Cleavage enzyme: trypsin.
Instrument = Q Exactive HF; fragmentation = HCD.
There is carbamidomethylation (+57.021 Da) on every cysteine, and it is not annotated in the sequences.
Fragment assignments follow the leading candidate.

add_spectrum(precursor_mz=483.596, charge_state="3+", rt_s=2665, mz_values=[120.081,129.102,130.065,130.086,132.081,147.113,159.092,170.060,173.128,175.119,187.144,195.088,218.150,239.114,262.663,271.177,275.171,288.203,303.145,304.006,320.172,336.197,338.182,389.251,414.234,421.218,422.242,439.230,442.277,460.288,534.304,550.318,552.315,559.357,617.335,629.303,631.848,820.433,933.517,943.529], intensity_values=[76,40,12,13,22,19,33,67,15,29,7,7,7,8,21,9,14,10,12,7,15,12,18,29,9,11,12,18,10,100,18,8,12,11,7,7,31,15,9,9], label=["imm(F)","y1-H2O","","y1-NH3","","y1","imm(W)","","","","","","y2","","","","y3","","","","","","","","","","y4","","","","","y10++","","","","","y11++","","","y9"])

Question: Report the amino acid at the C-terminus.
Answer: K, that is, lysine.

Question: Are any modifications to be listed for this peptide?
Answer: No, there is none to report.

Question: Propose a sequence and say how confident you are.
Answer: WYRPPDVLFGAK - 99%

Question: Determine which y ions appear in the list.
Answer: y1, y2, y3, y4, y9, y10 and y11.

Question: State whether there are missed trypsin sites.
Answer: Missed sites: 0.

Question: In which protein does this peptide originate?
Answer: Cyclin-dependent kinase 5 (CDK5, Q00535), residues 166 to 177.

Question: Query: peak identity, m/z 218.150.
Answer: m/z 218.150 is due to y2, that is, the last 2 residues (AK), charge 1+.